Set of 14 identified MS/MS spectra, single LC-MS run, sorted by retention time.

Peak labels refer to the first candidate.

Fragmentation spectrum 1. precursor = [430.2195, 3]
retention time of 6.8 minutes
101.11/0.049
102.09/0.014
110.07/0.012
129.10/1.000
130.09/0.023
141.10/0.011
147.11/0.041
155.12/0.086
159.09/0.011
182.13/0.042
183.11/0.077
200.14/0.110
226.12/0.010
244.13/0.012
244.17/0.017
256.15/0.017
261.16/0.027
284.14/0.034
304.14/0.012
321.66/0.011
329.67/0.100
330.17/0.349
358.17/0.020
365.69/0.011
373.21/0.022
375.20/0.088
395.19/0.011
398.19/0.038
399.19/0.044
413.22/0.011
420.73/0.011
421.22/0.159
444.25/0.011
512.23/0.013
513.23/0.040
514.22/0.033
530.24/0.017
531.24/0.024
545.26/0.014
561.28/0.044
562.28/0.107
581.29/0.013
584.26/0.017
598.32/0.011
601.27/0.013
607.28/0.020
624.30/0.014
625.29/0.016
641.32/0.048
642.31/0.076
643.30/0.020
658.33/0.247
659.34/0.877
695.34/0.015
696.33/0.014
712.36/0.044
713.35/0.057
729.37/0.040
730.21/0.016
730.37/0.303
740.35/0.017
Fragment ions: y1 +K at 147.11 | y3 +PE at 373.21 | y4 +A at 444.25 | b3 +KFH at 413.22 | y1-18 at 129.10 | y1-17 at 130.09 | y6-18 at 598.32 | y7-18 at 729.37 | a1 at 101.11 | immonium H at 110.07
Proposed sequence: KFHEMATAPEK (confidence 90%)

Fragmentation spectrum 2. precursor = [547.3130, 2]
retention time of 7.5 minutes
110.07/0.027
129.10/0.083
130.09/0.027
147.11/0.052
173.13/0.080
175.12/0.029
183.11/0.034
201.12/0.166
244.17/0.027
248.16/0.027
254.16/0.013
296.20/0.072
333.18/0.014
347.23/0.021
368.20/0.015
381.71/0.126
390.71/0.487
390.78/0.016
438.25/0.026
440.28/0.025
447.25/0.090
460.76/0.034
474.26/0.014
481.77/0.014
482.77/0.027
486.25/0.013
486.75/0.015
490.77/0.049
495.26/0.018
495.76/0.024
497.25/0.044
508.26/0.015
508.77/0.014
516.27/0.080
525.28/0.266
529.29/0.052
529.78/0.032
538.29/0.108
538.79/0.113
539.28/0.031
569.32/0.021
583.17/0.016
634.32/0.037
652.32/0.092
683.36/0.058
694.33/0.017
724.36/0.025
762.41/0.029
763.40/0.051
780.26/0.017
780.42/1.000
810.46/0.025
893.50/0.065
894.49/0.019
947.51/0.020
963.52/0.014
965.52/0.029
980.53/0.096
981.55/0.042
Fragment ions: y1 +K at 147.11 | y3 +RH at 440.28 | y4 +E at 569.32 | y5 +N at 683.36 | y6 +P at 780.42 | y6(2+) at 390.71 | y7 +I at 893.50 | y7(2+) at 447.25 | y8 +S at 980.53 | y8(2+) at 490.77 | b2 +IS at 201.12 | b7 at 810.46 | b8 +H at 947.51 | b8(2+) at 474.26 | y1-18 at 129.10 | y1-17 at 130.09 | y5-18(2+) at 333.18 | y6-18 at 762.41 | y6-18(2+) at 381.71 | y7-18(2+) at 438.25 | y8-18(2+) at 481.77 | b2-18 at 183.11 | b3-18 at 296.20 | a2 at 173.13 | int. PNER at 497.25 | immonium H at 110.07
Proposed sequence: ISIPNERHK (confidence 99%)

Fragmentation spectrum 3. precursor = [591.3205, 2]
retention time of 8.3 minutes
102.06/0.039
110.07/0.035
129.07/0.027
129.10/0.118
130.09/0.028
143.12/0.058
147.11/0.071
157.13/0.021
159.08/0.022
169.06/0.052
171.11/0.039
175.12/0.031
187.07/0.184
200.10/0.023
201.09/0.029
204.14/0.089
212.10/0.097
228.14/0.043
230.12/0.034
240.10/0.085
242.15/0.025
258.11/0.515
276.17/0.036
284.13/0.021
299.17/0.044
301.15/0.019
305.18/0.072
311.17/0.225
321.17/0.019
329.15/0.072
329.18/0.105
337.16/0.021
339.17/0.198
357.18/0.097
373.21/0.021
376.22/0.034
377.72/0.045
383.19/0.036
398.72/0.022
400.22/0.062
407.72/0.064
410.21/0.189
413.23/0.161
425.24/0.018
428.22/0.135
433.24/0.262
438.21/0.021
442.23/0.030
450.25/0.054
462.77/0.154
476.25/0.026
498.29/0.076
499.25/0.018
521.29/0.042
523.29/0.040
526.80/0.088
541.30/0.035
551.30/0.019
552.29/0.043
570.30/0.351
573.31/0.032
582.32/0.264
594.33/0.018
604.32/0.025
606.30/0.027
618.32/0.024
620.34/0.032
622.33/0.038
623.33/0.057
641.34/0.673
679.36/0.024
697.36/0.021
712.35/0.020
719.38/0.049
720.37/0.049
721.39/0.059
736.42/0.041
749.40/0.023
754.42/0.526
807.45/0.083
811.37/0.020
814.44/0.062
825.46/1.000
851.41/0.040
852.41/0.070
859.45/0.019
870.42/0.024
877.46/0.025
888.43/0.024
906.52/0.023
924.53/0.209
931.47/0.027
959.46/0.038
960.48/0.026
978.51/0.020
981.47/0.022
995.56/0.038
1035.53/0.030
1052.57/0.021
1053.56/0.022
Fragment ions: y1 +K at 147.11 | y2 +G at 204.14 | y3 +T at 305.18 | y4 +A at 376.22 | y5 +G at 433.24 | y6 +H at 570.30 | y7 +A at 641.34 | y7(2+) at 321.17 | y8 +I at 754.42 | y8(2+) at 377.72 | y9 +A at 825.46 | y9(2+) at 413.23 | y10 +V at 924.53 | y10(2+) at 462.77 | y11 +A at 995.56 | y11(2+) at 498.29 | y12(2+) +G at 526.80 | b2 +EG at 187.07 | b3 +A at 258.11 | b4 +V at 357.18 | b5 +A at 428.22 | b6 +I at 541.30 | b8 +AH at 749.40 | b10 +GA at 877.46 | b11 +T at 978.51 | b12 +G at 1035.53 | y1-18 at 129.10 | y1-17 at 130.09 | y6-18 at 552.29 | y7-18 at 623.33 | y8-18 at 736.42 | y9-18 at 807.45 | y10-18 at 906.52 | b2-18 at 169.06 | b3-18 at 240.10 | b4-18 at 339.17 | b5-18 at 410.21 | b6-18 at 523.29 | b7-18 at 594.33 | b10-18 at 859.45 | a1 at 102.06 | a2 at 159.08 | a3 at 230.12 | a4 at 329.18 | a5 at 400.22 | precursor-18(2+) at 582.32 | int. GA at 129.07 | int. AV-28 at 143.12 | int. AV at 171.11 | int. GAV at 228.14 | int. AVA at 242.15 | int. GAVA at 299.17 | int. AHGA at 337.16 | immonium H at 110.07
Proposed sequence: EGAVAIAHGATGK (confidence 99%)

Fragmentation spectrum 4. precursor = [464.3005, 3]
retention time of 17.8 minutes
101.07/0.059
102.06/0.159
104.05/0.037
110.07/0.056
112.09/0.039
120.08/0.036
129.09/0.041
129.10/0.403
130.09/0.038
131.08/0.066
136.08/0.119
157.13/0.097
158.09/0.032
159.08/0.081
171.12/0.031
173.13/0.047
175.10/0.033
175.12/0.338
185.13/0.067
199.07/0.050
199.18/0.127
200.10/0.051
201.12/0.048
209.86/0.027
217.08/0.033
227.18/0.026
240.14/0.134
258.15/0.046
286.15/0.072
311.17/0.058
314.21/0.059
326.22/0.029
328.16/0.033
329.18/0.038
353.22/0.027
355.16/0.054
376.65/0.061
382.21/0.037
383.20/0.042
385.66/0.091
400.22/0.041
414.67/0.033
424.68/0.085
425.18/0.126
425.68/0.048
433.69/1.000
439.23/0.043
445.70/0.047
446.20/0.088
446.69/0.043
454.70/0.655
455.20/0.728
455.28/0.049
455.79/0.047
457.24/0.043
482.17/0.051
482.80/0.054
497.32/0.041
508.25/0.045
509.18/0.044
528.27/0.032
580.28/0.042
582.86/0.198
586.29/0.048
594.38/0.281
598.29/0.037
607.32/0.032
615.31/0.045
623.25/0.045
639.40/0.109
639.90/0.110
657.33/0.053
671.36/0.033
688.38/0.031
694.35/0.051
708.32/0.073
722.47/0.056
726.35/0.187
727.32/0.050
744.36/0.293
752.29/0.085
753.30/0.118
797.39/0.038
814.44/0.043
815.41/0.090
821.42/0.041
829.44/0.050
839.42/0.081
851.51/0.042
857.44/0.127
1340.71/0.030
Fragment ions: y4 at 497.32 | y5 +P at 594.38 | y6 +K at 722.47 | y7 +E at 851.51 | y8(2+) +L at 482.80 | y10(2+) +SL at 582.86 | y11(2+) +L at 639.40 | b2 +IL at 227.18 | b3 +S at 314.21 | y1-18 at 129.10 | y1-17 at 130.09 | a2 at 199.18 | immonium E at 102.06 | immonium R-17 at 112.09 | y11(2+)+i at 639.90
Proposed sequence: ILSLLEKPPRPK (confidence 90%)

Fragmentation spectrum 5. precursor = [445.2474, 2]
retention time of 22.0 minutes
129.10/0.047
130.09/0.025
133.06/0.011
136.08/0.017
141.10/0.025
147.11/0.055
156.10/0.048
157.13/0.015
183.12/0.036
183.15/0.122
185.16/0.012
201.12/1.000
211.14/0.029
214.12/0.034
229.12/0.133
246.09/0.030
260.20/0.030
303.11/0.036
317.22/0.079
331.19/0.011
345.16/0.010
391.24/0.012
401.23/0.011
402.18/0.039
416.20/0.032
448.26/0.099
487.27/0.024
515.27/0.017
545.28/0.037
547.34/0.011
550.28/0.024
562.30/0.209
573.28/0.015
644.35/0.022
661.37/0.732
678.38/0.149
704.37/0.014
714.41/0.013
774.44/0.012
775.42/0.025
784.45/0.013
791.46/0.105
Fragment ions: y1 +K at 147.11 | y2 +L at 260.20 | y3 +G at 317.22 | y4 +M at 448.26 | y5 +N at 562.30 | y6 +V at 661.37 | y6(2+) at 331.19 | b2 +DI at 229.12 | b5 +VNM at 573.28 | y1-18 at 129.10 | y1-17 at 130.09 | y5-17 at 545.28 | y6-17 at 644.35 | a2 at 201.12 | int. VN at 214.12 | int. NM at 246.09 | int. NMG at 303.11 | int. VNM at 345.16 | int. VNMG at 402.18 | int. NMGL at 416.20
Proposed sequence: DIVNMGLK (confidence 99%)

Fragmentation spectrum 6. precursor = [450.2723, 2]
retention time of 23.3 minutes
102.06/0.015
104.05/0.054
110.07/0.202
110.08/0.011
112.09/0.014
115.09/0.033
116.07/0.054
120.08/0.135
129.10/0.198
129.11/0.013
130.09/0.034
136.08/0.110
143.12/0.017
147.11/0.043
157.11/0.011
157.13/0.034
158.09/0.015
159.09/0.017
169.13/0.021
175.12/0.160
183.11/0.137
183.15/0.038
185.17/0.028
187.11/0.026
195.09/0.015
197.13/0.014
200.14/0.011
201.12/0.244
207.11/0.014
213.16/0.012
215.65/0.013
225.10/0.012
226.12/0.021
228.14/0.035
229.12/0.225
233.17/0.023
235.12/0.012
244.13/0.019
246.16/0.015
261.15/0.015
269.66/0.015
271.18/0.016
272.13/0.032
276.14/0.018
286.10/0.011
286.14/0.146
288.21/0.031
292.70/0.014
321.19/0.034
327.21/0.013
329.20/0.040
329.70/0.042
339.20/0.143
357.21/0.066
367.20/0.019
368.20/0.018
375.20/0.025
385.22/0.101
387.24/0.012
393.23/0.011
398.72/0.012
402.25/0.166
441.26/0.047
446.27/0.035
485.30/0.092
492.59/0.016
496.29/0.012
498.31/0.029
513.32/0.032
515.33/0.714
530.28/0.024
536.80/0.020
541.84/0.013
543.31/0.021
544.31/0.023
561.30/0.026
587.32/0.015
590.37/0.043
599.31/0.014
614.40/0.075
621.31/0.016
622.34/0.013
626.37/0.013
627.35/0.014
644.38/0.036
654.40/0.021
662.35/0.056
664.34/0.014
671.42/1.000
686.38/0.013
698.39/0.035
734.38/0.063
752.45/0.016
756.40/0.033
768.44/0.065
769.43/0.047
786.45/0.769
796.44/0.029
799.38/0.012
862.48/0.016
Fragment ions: y1 +R at 175.12 | y2 +L at 288.21 | y3 +N at 402.25 | y4 +L at 515.33 | y5 +V at 614.40 | y6 +G at 671.42 | y7 +D at 786.45 | b2 +LD at 229.12 | b3 +G at 286.14 | y1-18 at 157.11 | y1-17 at 158.09 | y2-17 at 271.18 | y3-17 at 385.22 | y4-17 at 498.31 | y6-17 at 654.40 | y7-18 at 768.44 | y7-17 at 769.43 | b4-18 at 367.20 | a2 at 201.12 | precursor-18(2+) at 441.26 | int. VL-28 at 185.17 | int. LN-28 at 200.14 | int. VL at 213.16 | int. LN at 228.14 | int. DGV at 272.13 | immonium R-17 at 112.09 | immonium R at 129.11
Proposed sequence: LDGVLNLR (confidence 99%)

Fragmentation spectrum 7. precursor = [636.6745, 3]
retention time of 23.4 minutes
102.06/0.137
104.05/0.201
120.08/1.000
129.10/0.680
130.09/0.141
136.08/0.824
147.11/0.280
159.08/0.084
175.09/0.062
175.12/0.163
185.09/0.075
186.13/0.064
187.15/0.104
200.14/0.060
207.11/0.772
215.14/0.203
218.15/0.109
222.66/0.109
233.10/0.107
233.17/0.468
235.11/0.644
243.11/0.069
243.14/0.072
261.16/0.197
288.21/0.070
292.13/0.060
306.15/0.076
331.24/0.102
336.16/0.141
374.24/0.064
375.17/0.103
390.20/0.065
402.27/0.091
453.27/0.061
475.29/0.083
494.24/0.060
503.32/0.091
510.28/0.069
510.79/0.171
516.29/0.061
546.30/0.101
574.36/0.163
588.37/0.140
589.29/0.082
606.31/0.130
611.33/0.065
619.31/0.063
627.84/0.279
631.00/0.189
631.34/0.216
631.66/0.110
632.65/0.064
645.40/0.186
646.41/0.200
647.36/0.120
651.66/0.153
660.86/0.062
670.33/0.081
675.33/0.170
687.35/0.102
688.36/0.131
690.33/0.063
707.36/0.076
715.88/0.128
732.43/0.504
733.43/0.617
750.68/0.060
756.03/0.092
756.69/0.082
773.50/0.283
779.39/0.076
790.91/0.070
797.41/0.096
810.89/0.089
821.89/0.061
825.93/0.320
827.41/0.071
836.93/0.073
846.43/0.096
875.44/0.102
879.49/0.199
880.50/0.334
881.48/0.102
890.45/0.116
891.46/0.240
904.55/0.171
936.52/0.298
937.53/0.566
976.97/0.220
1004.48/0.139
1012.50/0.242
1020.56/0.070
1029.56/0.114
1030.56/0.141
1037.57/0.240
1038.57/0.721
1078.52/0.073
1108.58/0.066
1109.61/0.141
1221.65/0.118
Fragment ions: y1 +K at 147.11 | y4 +GGL at 374.24 | y5 +T at 475.29 | y6 +L at 588.37 | y8 +GK at 773.50 | y9 +M at 904.55 | y12 +STE at 1221.65 | y12(2+) at 611.33 | y13(2+) +V at 660.86 | y15(2+) +EM at 790.91 | y17(2+) +AQ at 890.45 | b2 +KA at 200.14 | b6 at 687.35 | b8 +ST at 875.44 | b9 +E at 1004.48 | y1-18 at 129.10 | y1-17 at 130.09 | y16-17(2+) at 846.43 | b6-17 at 670.33 | b9-17(2+) at 494.24 | precursor-17(3+) at 631.00 | immonium E at 102.06 | immonium M at 104.05
Proposed sequence: KAQEMVSTEMGKLTGGLK (confidence 90%)
Further peaks fit a co-eluting peptide: YATGFSAATALAK/2 at m/z 636.34, with y2 at 218.15 | b2 at 235.11 | y3 at 331.24 | b3 at 336.16 | y4 at 402.27 | y5 at 503.32 | y6 at 574.36 | y7 at 645.40 | y8 at 732.43 | y9 at 879.49 | y10 at 936.52 | y11 at 1037.57

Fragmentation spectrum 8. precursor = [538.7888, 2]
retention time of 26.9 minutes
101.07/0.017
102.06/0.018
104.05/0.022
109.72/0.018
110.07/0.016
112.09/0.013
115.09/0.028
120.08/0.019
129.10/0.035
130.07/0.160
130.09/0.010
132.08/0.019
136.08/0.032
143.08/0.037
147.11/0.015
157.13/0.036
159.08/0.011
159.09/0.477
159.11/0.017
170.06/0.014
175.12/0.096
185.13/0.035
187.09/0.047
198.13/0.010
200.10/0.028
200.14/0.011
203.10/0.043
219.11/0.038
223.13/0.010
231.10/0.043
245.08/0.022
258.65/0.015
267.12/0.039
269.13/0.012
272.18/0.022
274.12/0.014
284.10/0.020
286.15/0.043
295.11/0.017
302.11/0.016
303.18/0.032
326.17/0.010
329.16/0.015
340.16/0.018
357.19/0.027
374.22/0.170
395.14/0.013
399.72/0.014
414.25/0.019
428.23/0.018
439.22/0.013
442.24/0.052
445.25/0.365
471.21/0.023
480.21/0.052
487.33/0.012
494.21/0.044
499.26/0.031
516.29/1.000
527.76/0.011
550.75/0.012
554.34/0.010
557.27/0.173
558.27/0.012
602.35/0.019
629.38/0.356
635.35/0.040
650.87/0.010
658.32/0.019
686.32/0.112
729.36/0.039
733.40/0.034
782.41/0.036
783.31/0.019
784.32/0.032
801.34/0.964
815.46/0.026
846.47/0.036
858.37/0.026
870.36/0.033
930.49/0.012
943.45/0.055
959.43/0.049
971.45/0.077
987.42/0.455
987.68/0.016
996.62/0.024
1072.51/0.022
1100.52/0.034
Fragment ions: y1 +K at 147.11 | y4 +LNL at 487.33 | y5 +D at 602.35 | y6 +M at 733.40 | y7 +L at 846.47 | b2 +TE at 231.10 | y1-18 at 129.10 | y1-17 at 130.09 | b3-18 at 326.17 | a2 at 203.10 | immonium E at 102.06 | immonium M at 104.05
Proposed sequence: TELMDLNLK (confidence 90%)
Further peaks fit a co-eluting peptide: RDGLDEDWLAAAQR/3 at m/z 539.27, with y1 at 175.12 | y2 at 303.18 | y3 at 374.22 | b4 at 442.24 | y4 at 445.25 | y5 at 516.29 | b5 at 557.27 | y6 at 629.38 | b6 at 686.32 | b7 at 801.34 | y7 at 815.46 | y8 at 930.49 | b8 at 987.42

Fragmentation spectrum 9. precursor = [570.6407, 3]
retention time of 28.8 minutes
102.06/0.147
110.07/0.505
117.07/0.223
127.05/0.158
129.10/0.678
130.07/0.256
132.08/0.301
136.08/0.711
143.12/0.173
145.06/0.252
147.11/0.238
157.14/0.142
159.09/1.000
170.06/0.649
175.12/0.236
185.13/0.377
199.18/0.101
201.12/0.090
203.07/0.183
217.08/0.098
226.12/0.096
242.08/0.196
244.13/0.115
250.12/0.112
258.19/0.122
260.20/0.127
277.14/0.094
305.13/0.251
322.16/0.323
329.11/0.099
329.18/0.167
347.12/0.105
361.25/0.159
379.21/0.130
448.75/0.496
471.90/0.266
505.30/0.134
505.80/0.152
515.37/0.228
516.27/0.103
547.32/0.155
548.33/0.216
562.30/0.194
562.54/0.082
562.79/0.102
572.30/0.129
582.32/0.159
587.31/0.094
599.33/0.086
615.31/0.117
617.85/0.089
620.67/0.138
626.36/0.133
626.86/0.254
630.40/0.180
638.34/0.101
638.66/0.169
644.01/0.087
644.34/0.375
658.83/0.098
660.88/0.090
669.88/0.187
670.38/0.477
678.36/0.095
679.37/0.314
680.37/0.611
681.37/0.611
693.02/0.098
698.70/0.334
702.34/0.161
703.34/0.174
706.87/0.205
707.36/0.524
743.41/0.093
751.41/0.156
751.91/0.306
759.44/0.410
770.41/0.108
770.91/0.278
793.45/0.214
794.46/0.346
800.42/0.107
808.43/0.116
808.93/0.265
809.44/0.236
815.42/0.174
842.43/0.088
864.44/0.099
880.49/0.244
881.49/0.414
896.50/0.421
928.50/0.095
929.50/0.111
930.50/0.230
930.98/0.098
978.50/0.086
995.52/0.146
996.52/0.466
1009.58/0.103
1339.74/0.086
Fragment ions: y1 +R at 175.12 | y3 +FG at 379.21 | y4 +H at 516.27 | y5 +A at 587.31 | y6 +D at 702.34 | y7 +L at 815.42 | y8 +L at 928.50 | b2 +IA at 185.13 | y4-17(2+) at 250.12 | a2 at 157.14 | immonium E at 102.06 | immonium H at 110.07 | y8+i at 929.50
Proposed sequence: IAIPSNGELLDAHFGR (confidence 90%)
Further peaks fit a co-eluting peptide: WYADKNYSELLHEDLKVR/4 at m/z 570.55, with y4 at 515.37 | y5 at 630.40 | y6 at 759.44 | y7 at 896.50 | y8 at 1009.58

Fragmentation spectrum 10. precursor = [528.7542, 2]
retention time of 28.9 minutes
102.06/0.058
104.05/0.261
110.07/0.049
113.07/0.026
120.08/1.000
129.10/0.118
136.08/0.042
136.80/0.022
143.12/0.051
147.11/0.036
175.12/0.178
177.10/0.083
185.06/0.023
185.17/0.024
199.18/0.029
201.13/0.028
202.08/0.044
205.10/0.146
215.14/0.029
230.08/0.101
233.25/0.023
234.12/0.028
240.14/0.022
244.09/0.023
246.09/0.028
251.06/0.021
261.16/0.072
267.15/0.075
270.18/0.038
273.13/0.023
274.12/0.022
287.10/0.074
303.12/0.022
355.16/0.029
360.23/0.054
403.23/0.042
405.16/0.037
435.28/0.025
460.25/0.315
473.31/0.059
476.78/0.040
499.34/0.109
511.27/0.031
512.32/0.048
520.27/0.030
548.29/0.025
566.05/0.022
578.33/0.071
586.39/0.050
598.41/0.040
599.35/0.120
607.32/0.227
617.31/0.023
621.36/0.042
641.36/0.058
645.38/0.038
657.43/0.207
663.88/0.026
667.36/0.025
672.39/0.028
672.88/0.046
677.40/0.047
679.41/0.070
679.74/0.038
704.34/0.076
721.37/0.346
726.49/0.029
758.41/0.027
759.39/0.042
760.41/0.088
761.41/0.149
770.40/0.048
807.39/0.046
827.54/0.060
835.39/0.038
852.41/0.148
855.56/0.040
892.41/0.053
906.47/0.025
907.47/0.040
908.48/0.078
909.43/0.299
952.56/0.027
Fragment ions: y1 +R at 175.12 | y3 +LD at 403.23 | y4 +G at 460.25 | y5 +F at 607.32 | y6 +N at 721.37 | y7 +M at 852.41 | y8 +G at 909.43 | b2 +FG at 205.10 | y6-17 at 704.34 | y8-17 at 892.41 | a2 at 177.10 | int. MN at 246.09 | int. GMN at 303.12 | immonium M at 104.05 | immonium F at 120.08
Proposed sequence: FGMNFGLDR (confidence 99%)
Further peaks fit a co-eluting peptide: NDGIAILVGGK/2 at m/z 528.81, with y1 at 147.11 | b2 at 230.08 | y3 at 261.16 | b3 at 287.10 | y4 at 360.23 | y5 at 473.31 | y6 at 586.39 | y7 at 657.43 | y9 at 827.54

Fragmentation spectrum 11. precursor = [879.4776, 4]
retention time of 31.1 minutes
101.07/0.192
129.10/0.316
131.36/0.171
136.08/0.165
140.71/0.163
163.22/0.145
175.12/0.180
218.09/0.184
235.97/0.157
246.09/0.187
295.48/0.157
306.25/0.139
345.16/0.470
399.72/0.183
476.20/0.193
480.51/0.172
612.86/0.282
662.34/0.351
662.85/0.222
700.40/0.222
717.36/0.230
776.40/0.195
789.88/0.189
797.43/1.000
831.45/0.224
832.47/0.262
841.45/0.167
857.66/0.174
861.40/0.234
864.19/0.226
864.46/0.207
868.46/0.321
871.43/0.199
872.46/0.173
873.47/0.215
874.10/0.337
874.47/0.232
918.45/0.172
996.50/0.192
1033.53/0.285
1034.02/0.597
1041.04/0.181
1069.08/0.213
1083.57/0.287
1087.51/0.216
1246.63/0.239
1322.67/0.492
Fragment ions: y1 +R at 175.12 | y7 at 797.43 | y8 +A at 868.46 | y12 at 1322.67 | b2 +NM at 246.09 | b3 +V at 345.16 | b4 +M at 476.20 | y13-17(2+) at 717.36 | a2 at 218.09 | immonium Q at 101.07
Proposed sequence: NMVMILAAVKPQVQQVSQVQPTQQAPQAQPTR (confidence 90%)

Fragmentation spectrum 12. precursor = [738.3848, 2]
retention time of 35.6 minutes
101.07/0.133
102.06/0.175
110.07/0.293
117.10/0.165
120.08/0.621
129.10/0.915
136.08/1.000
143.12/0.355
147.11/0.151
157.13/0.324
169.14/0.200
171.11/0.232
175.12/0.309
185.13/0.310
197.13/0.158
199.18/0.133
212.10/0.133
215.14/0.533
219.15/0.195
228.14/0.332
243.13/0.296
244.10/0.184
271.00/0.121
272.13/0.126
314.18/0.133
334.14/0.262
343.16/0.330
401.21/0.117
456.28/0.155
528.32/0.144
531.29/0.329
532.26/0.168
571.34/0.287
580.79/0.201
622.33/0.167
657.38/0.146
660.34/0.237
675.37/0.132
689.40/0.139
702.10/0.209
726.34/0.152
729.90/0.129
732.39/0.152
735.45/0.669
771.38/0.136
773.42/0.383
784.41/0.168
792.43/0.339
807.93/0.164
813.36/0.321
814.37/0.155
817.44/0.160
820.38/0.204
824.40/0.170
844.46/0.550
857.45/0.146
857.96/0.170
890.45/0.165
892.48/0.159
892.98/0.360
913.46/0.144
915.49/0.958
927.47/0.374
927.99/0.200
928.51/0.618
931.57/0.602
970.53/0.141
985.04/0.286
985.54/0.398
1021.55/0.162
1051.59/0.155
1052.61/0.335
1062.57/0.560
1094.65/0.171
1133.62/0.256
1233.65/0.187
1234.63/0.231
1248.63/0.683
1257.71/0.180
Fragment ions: y1 +R at 175.12 | y5 at 531.29 | y6 +E at 660.34 | y7 +L at 773.42 | y8 +A at 844.46 | y9 +A at 915.49 | y10 +F at 1062.57 | y11 +A at 1133.62 | y12 +D at 1248.63 | b2 +VQ at 228.14 | b3 +D at 343.16 | b9-18 at 927.47 | int. ALE at 314.18 | immonium Q at 101.07 | immonium E at 102.06 | immonium F at 120.08
Proposed sequence: VQDAFAALEGELGR (confidence 99%)

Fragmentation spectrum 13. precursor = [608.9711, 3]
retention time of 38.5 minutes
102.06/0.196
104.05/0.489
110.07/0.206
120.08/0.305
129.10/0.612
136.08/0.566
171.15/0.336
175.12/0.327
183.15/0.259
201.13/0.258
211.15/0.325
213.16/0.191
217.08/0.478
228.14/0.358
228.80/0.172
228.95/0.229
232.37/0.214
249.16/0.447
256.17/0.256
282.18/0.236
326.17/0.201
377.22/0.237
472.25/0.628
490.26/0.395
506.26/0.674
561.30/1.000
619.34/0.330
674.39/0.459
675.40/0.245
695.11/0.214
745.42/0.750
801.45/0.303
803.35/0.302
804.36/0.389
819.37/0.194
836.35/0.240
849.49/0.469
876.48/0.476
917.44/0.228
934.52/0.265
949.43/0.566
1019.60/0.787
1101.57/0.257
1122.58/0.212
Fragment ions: y1 +R at 175.12 | y4 +DSL at 490.26 | y5 +A at 561.30 | y6 +L at 674.39 | y7 +A at 745.42 | b7 at 836.35 | b8 +L at 949.43 | y4-18 at 472.25 | immonium M at 104.05 | immonium F at 120.08
Proposed sequence: KDFDQDSLMALADSLR (confidence 90%)
Further peaks fit a co-eluting peptide: TDIYLDPLIKPLGVNHKFGAEVLETTR/5 at m/z 608.74, with b2 at 217.08 | y3 at 377.22 | y4 at 506.26 | y5 at 619.34 | y10 at 1122.58

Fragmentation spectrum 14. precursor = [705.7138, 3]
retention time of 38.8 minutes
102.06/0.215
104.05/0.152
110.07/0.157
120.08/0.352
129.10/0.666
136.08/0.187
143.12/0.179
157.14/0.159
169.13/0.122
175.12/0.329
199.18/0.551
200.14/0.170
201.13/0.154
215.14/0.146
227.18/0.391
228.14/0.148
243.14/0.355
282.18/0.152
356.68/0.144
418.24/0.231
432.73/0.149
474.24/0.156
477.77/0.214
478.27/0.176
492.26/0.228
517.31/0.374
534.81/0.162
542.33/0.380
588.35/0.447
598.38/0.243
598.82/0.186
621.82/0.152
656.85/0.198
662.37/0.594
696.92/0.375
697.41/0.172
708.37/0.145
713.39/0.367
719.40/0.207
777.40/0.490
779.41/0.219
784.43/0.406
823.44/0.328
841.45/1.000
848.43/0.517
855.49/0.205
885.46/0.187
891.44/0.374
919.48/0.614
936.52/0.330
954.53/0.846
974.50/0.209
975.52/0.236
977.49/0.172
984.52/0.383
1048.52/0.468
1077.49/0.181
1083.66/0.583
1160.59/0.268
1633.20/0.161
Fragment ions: y1 +R at 175.12 | y4 +M[+15.9949]VA at 492.26 | y6 +GL at 662.37 | y7 +D at 777.40 | y8 +A at 848.43 | y9 +A at 919.48 | y10 +E at 1048.52 | b8 at 841.45 | b9 +I at 954.53 | b9(2+) at 477.77 | b11(2+) +LE at 598.82 | y8-64 at 784.43 | y19-18(2+) at 984.52 | b8-18 at 823.44 | b9-18 at 936.52 | a1 at 102.06 | immonium M at 104.05
Proposed sequence: EGIKNLDAILEAADGLM[+15.9949]VAR (confidence 90%)

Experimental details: Source organism: Acididesulfobacillus acetoxydans. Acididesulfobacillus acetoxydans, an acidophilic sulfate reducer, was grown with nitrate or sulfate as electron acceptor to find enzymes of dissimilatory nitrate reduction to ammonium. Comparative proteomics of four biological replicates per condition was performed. Experimental condition: strain: DSM 29876; material: cells; medium: anoxic basal medium with glycerol and yeast extract; time: mid-exponential phase; treatment: nitrate as electron acceptor (20 mM nitrate). The protein sample was treated with trypsin for digestion. Instrument = Orbitrap Exploris 480; fragmentation = HCD.